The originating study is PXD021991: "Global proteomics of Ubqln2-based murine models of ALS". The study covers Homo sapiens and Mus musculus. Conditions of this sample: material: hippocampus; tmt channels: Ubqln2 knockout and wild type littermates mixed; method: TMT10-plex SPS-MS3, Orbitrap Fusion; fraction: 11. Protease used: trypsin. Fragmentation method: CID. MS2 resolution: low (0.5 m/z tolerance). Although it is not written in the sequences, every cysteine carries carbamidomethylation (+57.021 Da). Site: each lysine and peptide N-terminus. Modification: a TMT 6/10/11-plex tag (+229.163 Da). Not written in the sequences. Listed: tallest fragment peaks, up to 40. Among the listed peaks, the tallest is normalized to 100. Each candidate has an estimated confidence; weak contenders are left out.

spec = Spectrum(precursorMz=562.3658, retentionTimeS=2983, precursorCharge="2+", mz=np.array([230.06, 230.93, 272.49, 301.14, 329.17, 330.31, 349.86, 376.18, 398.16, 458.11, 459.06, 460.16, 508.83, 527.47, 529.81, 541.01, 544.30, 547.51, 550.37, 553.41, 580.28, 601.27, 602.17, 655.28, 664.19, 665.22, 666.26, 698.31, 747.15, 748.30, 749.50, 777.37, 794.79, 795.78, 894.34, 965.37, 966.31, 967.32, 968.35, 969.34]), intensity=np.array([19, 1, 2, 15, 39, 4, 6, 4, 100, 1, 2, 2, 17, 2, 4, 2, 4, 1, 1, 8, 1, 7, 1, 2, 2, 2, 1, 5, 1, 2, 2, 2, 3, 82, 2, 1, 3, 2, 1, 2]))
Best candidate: VPPGPAK, 98%
Mods: only the fixed ones
Theoretical neutral mass: 1122.7167 Da
Error: +0.3 ppm
Explained intensity: 53%
Cleavages seen: 5 of 6
Stretches of unproven order: P5-A6
Assigned peaks:
ion	m/z
y1	376.18
y3	544.30
y4	601.27
y5	698.31
y5(2+)	349.86
b1	329.17
b4	580.28
b6	748.30
a1	301.14
a2	398.16
p-H2O(2+)	553.41
y4 13C	602.17